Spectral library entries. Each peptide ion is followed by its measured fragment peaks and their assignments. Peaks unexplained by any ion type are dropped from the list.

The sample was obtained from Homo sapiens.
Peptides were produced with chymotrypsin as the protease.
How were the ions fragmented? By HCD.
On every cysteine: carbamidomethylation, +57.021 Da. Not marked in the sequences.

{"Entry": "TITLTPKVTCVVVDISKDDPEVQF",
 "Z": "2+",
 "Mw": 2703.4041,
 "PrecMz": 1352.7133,
 "mz": [187.144,215.139,226.155,294.145,298.176,316.187,326.171,411.261,429.271,454.230,512.309,530.319,619.309,685.371,854.535,955.582,977.456,1043.559,1064.490,1088.053,1156.606,1177.573,1206.141,1214.682,1292.599,1313.747,1343.702,1391.668,1412.816,1490.734,1527.842,1640.924,1850.882],
 "intensity": [16,23,24,15,27,40,16,24,16,16,17,26,100,24,43,14,20,42,40,35,20,30,28,14,27,17,21,19,28,20,34,21,20],
 "assignment": ["a2","b2","internal-PK","y2","b3-H2O","b3","internal-PEV","b4-H2O","b4","internal-PEVQ","b5-H2O","b5","y5","internal-PKVTCV","b8","b9","y8","b19^2+","y9","y19^2+","b21^2+","y10","b22^2+","b11","y11","b12","p-H2O^2+","y12","b13","y13","b14","b15","y16"]}
Posterior probability: 99%